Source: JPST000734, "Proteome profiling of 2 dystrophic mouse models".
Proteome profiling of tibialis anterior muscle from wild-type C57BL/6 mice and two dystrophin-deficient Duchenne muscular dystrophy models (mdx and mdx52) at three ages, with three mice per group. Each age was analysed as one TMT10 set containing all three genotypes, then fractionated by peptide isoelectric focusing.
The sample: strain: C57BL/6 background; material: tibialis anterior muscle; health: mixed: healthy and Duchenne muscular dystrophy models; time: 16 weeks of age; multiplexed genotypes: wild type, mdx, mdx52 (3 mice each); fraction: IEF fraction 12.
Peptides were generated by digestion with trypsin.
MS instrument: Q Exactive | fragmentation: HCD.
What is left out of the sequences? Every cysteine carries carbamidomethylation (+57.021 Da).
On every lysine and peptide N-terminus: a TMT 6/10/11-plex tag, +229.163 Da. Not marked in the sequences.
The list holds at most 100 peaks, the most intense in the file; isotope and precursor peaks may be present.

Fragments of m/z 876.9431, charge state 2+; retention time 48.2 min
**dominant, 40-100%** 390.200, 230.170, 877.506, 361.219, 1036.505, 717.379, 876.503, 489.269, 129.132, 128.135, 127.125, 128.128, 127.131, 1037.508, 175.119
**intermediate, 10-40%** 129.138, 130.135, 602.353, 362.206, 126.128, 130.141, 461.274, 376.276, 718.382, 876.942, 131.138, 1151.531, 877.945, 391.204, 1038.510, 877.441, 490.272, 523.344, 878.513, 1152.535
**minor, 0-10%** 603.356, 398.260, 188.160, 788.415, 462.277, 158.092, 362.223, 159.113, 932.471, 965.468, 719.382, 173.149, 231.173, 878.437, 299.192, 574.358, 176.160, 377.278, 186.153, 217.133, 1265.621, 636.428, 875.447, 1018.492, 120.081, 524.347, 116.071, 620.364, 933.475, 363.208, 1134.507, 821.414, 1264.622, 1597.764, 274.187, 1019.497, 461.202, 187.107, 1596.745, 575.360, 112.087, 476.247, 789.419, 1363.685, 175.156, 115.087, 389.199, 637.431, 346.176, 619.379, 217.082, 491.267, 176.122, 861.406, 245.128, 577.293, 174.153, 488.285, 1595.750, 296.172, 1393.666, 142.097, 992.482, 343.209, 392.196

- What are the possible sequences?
  CVIN[Deamidated]ASGPFTDSVR
Chance of being right: 99%
Alternative assignments: none found

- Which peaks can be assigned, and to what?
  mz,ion
112.087,imm. R-NH3
120.081,imm. F
126.128,reporter
127.125,reporter
127.131,reporter
128.128,reporter
128.135,reporter
129.132,reporter
129.138,reporter
130.135,reporter
130.141,reporter
131.138,reporter
158.092,y1-NH3+
159.113,internal-SV-CO
175.119,y1+
176.122,y1+ 13C
187.107,internal-SV
217.082,internal-TD
217.133,internal-PF-CO
230.170,cleaved tag
231.173,cleaved tag 13C
245.128,internal-PF
274.187,y2+
343.209,y3-H2O+
346.176,internal-PFT
361.219,y3+
362.206,a1+
362.223,y3+ 13C
363.208,a1+ 13C
390.200,b1+
391.204,b1+ 13C
461.202,internal-PFTD
461.274,a2+
462.277,a2+ 13C
476.247,y4+
489.269,b2+
490.272,b2+ 13C
574.358,a3+
575.360,a3+ 13C
577.293,y5+
602.353,b3+
603.356,b3+ 13C
717.379,b4+
718.382,b4+ 13C
719.382,b4+ 13C2
788.415,b5+
789.419,b5+ 13C
821.414,y7+
861.406,y8-NH3+
876.942,precursor++
877.441,precursor++ 13C
877.945,precursor++ 13C2
932.471,b7+
933.475,b7+ 13C
965.468,y9+
1018.492,y10-H2O+
1019.497,y10-H2O+ 13C
1036.505,y10+
1037.508,y10+ 13C
1038.510,y10+ 13C2
1134.507,y11-NH3+
1151.531,y11+
1152.535,y11+ 13C
1264.622,y12+
1265.621,y12+ 13C
1363.685,y13+

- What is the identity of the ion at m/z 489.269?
  Peak m/z 489.269 -> b2+: the first 2 residues (CV), charge 1+.